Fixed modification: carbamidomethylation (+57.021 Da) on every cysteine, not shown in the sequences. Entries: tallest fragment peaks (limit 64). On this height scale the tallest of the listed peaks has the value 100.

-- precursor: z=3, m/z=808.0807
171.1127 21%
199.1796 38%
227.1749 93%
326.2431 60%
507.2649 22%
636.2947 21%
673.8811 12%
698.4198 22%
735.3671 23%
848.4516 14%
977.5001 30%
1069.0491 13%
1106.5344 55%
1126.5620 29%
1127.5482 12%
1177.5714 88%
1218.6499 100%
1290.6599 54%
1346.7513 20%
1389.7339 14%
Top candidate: GLDGGADDYLVKPFEFPELLAR - weak
Fragment assignments: 171.11 = b2; 673.88 = y11²⁺; 698.42 = y6; 1069.05 = y19²⁺; 1126.56 = y20²⁺; 1218.65 = y10; 1346.75 = y11
Probable second peptide in the scan: LLVLAEELVESCLK (2+), giving 227.17 = b2; 326.24 = b3; 735.37 = y6; 848.45 = y7; 977.50 = y8; 1106.53 = y9; 1177.57 = y10; 1290.66 = y11; 1389.73 = y12

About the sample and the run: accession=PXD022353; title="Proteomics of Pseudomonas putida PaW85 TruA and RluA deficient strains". Taxonomy: Pseudomonas putida KT2440. Digestion protease: trypsin. Recorded on LTQ Orbitrap XL.